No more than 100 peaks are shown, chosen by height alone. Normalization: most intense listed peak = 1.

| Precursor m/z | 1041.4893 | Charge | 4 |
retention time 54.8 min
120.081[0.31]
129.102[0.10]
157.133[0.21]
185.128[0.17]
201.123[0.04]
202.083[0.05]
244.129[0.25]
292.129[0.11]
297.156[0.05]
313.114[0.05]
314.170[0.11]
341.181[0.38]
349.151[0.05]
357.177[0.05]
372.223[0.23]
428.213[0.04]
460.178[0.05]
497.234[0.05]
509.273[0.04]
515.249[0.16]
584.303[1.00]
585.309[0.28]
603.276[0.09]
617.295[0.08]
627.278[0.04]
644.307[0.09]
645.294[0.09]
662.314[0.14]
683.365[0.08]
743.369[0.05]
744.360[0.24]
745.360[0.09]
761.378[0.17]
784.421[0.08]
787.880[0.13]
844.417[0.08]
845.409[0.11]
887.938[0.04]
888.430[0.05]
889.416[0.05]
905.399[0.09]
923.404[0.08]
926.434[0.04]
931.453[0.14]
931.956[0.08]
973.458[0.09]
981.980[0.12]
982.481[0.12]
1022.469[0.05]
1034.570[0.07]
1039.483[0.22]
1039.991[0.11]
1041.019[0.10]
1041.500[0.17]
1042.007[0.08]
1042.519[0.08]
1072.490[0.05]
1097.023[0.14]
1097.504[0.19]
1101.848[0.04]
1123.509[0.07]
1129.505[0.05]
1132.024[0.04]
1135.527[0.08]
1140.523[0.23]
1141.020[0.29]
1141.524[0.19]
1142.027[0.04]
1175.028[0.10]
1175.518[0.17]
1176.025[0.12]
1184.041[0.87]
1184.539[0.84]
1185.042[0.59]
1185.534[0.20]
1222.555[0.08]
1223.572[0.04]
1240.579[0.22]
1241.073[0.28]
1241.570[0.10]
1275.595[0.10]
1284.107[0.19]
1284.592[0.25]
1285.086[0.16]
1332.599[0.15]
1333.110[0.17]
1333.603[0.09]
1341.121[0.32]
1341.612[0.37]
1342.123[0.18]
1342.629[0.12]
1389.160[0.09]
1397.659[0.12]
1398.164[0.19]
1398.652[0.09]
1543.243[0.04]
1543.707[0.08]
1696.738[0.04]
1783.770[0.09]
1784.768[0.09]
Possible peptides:
- ALENSFVTSESGFLNSLSSDDTSSLSSNHDHLTVPDKPAG | confident
Error: +0.7 ppm; Matched intensity: 81%; Cleavages seen: 26 of 39; Measured neutral mass: 4161.928 Da; Order not fixed by the main ion series: A1-L2, T8-G12, S19-D20, S27-D30, H31-L32, P35-D36, P38-G40
Peak labels: imm. F (120.081), a_2 (157.133), b_2 (185.128), internal VT (201.123), internal NS (202.083), y_3 (244.129), internal SGF (292.129), b_3 (314.170), internal PDK (341.181), internal NSF (349.151), internal LEN (357.177), y_4 (372.223), b_4 (428.213), b_5-18 (497.234), y_10-17^2+ (509.273), b_5 (515.249), y_6 (584.303), y_6 13C (585.309), b_6-18 (644.307), b_6-17 (645.294), b_6 (662.314), y_7 (683.365), b_7-18 (743.369), y_14^2+ (744.360), b_7 (761.378), y_8 (784.421), y_15^2+ (787.880), y_16^2+ (844.417), b_8-17 (845.409), y_17^2+ (887.938), y_18^2+ (931.453), y_18^2+ 13C (931.956), y_19-17^2+ (973.458), y_19^2+ (981.980), y_19^2+ 13C (982.481), y_10 (1034.570), y_20^2+ (1039.483), y_20^2+ 13C (1039.991), y_22-17^2+ (1132.024), y_22^2+ (1140.523), y_22^2+ 13C (1141.020), y_22^2+ 13C2 (1141.524), y_22^2+ 13C3 (1142.027), y_23-18^2+ (1175.028), y_23-17^2+ (1175.518), y_23-17^2+ 13C (1176.025), y_23^2+ (1184.041), y_23^2+ 13C (1184.539), y_23^2+ 13C2 (1185.042), y_23^2+ 13C3 (1185.534), b_12 (1222.555), y_24^2+ (1240.579), y_24^2+ 13C (1241.073), y_24^2+ 13C2 (1241.570), y_25-17^2+ (1275.595), y_25^2+ (1284.107), y_26-17^2+ (1332.599), y_26-17^2+ 13C (1333.110), y_26-17^2+ 13C2 (1333.603), y_26^2+ (1341.121), y_26^2+ 13C (1341.612), y_26^2+ 13C2 (1342.123), y_26^2+ 13C3 (1342.629), y_27-17^2+ (1389.160), y_27^2+ (1397.659), y_27^2+ 13C (1398.164)

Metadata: Sampled organism(s): Homo sapiens. MS/MS fragmentation: HCD.